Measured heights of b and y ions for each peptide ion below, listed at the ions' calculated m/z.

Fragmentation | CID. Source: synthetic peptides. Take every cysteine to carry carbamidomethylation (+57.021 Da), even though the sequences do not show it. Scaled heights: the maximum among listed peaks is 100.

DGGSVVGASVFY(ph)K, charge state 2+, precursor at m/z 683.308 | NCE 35
* 230.077 / 2 (b3+)
* 317.109 / 4 (b4+)
* 390.142 / 10 (y2+)
* 397.678 / 20 (y6++)
* 416.178 / 11 (b5+)
* 426.189 / 1 (y7++)
* 475.723 / 4 (y8++)
* 515.246 / 24 (b6+)
* 525.257 / 3 (y9++)
* 537.211 / 19 (y3+)
* 568.773 / 6 (y10++)
* 572.267 / 6 (b7+)
* 597.284 / 4 (y11++)
* 625.794 / 13 (y12++)
* 636.279 / 11 (y4+)
* 643.305 / 15 (b8+)
* 723.311 / 26 (y5+)
* 730.337 / 4 (b9+)
* 794.348 / 13 (y6+)
* 829.405 / 4 (b10+)
* 851.370 / 100 (y7+)
* 950.438 / 67 (y8+)
* 976.473 / 7 (b11+)
* 1049.507 / 11 (y9+)
* 1136.539 / 2 (y10+)
* 1219.503 / 4 (b12+)

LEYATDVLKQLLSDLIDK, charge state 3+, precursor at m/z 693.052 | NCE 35
* 243.134 / 8 (b2+)
* 244.658 / 1 (y4++)
* 262.140 / 4 (y2+)
* 375.224 / 1 (y3+)
* 406.197 / 2 (b3+)
* 477.234 / 1 (b4+)
* 488.308 / 8 (y4+)
* 581.311 / 7 (b10++)
* 586.848 / 4 (y10++)
* 603.335 / 5 (y5+)
* 637.853 / 15 (b11++)
* 643.390 / 2 (y11++)
* 737.911 / 1 (b13++)
* 750.438 / 3 (y13++)
* 792.377 / 2 (b7+)
* 795.425 / 2 (b14++)
* 800.961 / 8 (y14++)
* 803.451 / 18 (y7+)
* 836.480 / 12 (y15++)
* 851.967 / 3 (b15++)
* 905.461 / 4 (b8+)
* 908.509 / 9 (b16++)
* 916.535 / 2 (y8+)
* 918.012 / 100 (y16++)
* 966.022 / 2 (b17++)
* 982.533 / 6 (y17++)
* 1033.556 / 2 (b9+)
* 1044.594 / 2 (y9+)
* 1161.615 / 3 (b10+)

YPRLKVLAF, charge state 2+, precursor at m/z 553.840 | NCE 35
* 166.086 / 7 (y1+)
* 237.123 / 14 (y2+)
* 261.123 / 1 (b2+)
* 350.207 / 3 (y3+)
* 379.240 / 5 (b6++)
* 417.224 / 3 (b3+)
* 423.782 / 1 (y7++)
* 435.782 / 33 (b7++)
* 449.276 / 14 (y4+)
* 471.300 / 100 (b8++)
* 472.308 / 29 (y8++)
* 530.309 / 11 (b4+)
* 577.371 / 1 (y5+)
* 658.404 / 18 (b5+)
* 690.455 / 2 (y6+)
* 757.472 / 24 (b6+)
* 846.556 / 1 (y7+)
* 870.556 / 28 (b7+)
* 941.593 / 6 (b8+)

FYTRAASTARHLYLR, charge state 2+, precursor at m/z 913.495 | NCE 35
* 564.350 / 7 (y4+)
* 568.288 / 14 (b4+)
* 629.854 / 7 (y11++)
* 639.325 / 4 (b5+)
* 701.409 / 29 (y5+)
* 707.905 / 7 (y12++)
* 710.362 / 7 (b6+)
* 758.429 / 7 (y13++)
* 769.897 / 11 (b13++)
* 797.394 / 4 (b7+)
* 826.439 / 100 (b14++)
* 839.960 / 11 (y14++)
* 857.510 / 11 (y6+)
* 898.442 / 32 (b8+)
* 969.479 / 4 (b9+)
* 1125.580 / 11 (b10+)
* 1258.702 / 11 (y11+)
* 1651.870 / 7 (b14+)

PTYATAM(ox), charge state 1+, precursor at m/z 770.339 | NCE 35
* 237.090 / 3 (y2+)
* 338.138 / 15 (y3+)
* 362.171 / 14 (b3+)
* 409.175 / 13 (y4+)
* 433.208 / 44 (b4+)
* 534.256 / 46 (b5+)
* 572.238 / 31 (y5+)
* 605.293 / 100 (b6+)
* 673.286 / 4 (y6+)

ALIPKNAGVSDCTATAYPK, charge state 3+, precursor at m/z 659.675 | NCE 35
* 244.166 / 15 (y2+)
* 262.184 / 1 (b5++)
* 298.213 / 11 (b3+)
* 376.203 / 1 (y7++)
* 383.235 / 2 (b8++)
* 395.265 / 1 (b4+)
* 407.229 / 25 (y3+)
* 432.769 / 6 (b9++)
* 456.218 / 4 (y8++)
* 476.285 / 6 (b10++)
* 478.266 / 5 (y4+)
* 513.732 / 7 (y9++)
* 523.360 / 3 (b5+)
* 533.798 / 7 (b11++)
* 557.248 / 18 (y10++)
* 579.314 / 8 (y5+)
* 606.782 / 7 (y11++)
* 613.814 / 10 (b12++)
* 635.293 / 6 (y12++)
* 637.403 / 7 (b6+)
* 650.351 / 24 (y6+)
* 699.856 / 9 (b14++)
* 708.440 / 3 (b7+)
* 750.380 / 5 (b15++)
* 751.398 / 10 (y7+)
* 765.462 / 2 (b8+)
* 785.898 / 31 (b16++)
* 791.880 / 2 (y15++)
* 840.406 / 100 (y16++)
* 864.530 / 14 (b9+)
* 867.430 / 52 (b17++)
* 896.949 / 14 (y17++)
* 911.429 / 7 (y8+)
* 915.956 / 2 (b18++)
* 951.562 / 3 (b10+)
* 1026.456 / 3 (y9+)
* 1066.589 / 3 (b11+)
* 1113.488 / 5 (y10+)

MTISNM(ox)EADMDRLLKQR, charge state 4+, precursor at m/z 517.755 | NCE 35
* 233.095 / 6 (b2+)
* 271.852 / 1 (y6+++)
* 415.896 / 2 (y10+++)
* 507.922 / 1 (y12+++)
* 530.308 / 1 (y8++)
* 574.947 / 31 (y14+++)
* 587.822 / 4 (y9++)
* 612.642 / 100 (y15+++)
* 623.340 / 4 (y10++)
* 646.324 / 64 (y16+++)
* 687.862 / 3 (y11++)
* 761.379 / 1 (y12++)
* 861.917 / 10 (y14++)

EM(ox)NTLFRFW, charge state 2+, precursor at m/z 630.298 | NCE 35
* 205.097 / 24 (y1+)
* 277.085 / 3 (b2+)
* 352.166 / 42 (y2+)
* 391.128 / 5 (b3+)
* 435.237 / 2 (y6++)
* 492.176 / 8 (b4+)
* 508.267 / 100 (y3+)
* 528.253 / 20 (b8++)
* 565.776 / 2 (y8++)
* 605.260 / 10 (b5+)
* 655.335 / 86 (y4+)
* 752.328 / 11 (b6+)
* 768.419 / 34 (y5+)
* 869.467 / 10 (y6+)
* 908.429 / 19 (b7+)
* 983.510 / 9 (y7+)
* 1055.498 / 22 (b8+)

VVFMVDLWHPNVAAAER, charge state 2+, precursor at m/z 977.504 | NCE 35
* 346.213 / 3 (b3+)
* 375.199 / 2 (y3+)
* 446.236 / 2 (y4+)
* 477.253 / 5 (b4+)
* 482.752 / 1 (y9++)
* 517.273 / 5 (y5+)
* 576.321 / 4 (b5+)
* 616.341 / 2 (y6+)
* 632.333 / 3 (y11++)
* 689.847 / 3 (y12++)
* 691.348 / 6 (b6+)
* 730.384 / 3 (y7+)
* 739.381 / 4 (y13++)
* 790.408 / 2 (b14++)
* 804.432 / 10 (b7+)
* 827.437 / 100 (y8+)
* 878.435 / 17 (y15++)
* 964.496 / 67 (y9+)
* 990.512 / 9 (b8+)
* 1127.571 / 34 (b9+)
* 1150.575 / 32 (y10+)
* 1263.659 / 14 (y11+)
* 1338.666 / 1 (b11+)
* 1378.686 / 13 (y12+)
* 1437.735 / 3 (b12+)
* 1477.755 / 3 (y13+)
* 1508.772 / 2 (b13+)
* 1579.809 / 2 (b14+)
* 1608.795 / 2 (y14+)
* 1779.889 / 3 (b16+)

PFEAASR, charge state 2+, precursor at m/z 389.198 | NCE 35
* 175.119 / 2 (y1+)
* 245.128 / 33 (b2+)
* 262.151 / 3 (y2+)
* 333.188 / 11 (y3+)
* 340.672 / 2 (y6++)
* 374.171 / 16 (b3+)
* 404.225 / 31 (y4+)
* 445.208 / 5 (b4+)
* 516.245 / 3 (b5+)
* 533.268 / 100 (y5+)
* 680.336 / 28 (y6+)

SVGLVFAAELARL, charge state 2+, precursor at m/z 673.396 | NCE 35
* 244.129 / 2 (b3+)
* 288.203 / 8 (y2+)
* 357.213 / 5 (b4+)
* 359.240 / 6 (y3+)
* 456.282 / 7 (b5+)
* 472.324 / 8 (y4+)
* 551.835 / 4 (y10++)
* 601.367 / 8 (y5+)
* 603.350 / 3 (b6+)
* 607.848 / 100 (b12++)
* 743.441 / 8 (y7+)
* 745.424 / 3 (b8+)
* 874.467 / 3 (b9+)
* 890.509 / 24 (y8+)
* 987.551 / 4 (b10+)
* 989.578 / 11 (y9+)
* 1058.588 / 8 (b11+)
* 1102.662 / 1 (y10+)
* 1159.683 / 4 (y11+)

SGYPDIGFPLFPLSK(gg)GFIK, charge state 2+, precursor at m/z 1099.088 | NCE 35
* 464.287 / 3 (y4+)
* 520.204 / 2 (b5+)
* 633.288 / 7 (b6+)
* 680.903 / 3 (y11++)
* 690.309 / 2 (b7+)
* 706.425 / 5 (y5+)
* 754.437 / 1 (y12++)
* 782.948 / 1 (y13++)
* 793.457 / 6 (y6+)
* 837.378 / 16 (b8+)
* 839.490 / 7 (y14++)
* 906.541 / 2 (y7+)
* 945.530 / 62 (y16++)
* 969.493 / 1 (b17++)
* 1003.594 / 46 (y8+)
* 1026.036 / 2 (b18++)
* 1027.062 / 11 (y17++)
* 1047.515 / 6 (b10+)
* 1055.572 / 2 (y18++)
* 1150.662 / 15 (y9+)
* 1194.583 / 13 (b11+)
* 1263.746 / 2 (y10+)
* 1360.799 / 100 (y11+)
* 1404.720 / 2 (b13+)
* 1507.867 / 11 (y12+)
* 1564.889 / 36 (y13+)
* 1677.973 / 6 (y14+)
* 1733.890 / 1 (b15+)
* 1890.052 / 1 (y16+)

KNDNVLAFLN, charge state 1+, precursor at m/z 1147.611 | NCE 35
* 472.215 / 2 (b4+)
* 571.283 / 10 (b5+)
* 684.367 / 20 (b6+)
* 755.405 / 33 (b7+)
* 790.446 / 1 (y7+)
* 902.473 / 60 (b8+)
* 1015.557 / 100 (b9+)
* 1019.516 / 2 (y9+)

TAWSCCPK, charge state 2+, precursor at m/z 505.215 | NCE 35
* 173.092 / 11 (b2+)
* 244.166 / 1 (y2+)
* 359.171 / 9 (b3+)
* 404.196 / 2 (y3+)
* 419.173 / 100 (y6++)
* 446.203 / 3 (b4+)
* 454.691 / 2 (y7++)
* 564.227 / 7 (y4+)
* 651.259 / 28 (y5+)
* 837.338 / 57 (y6+)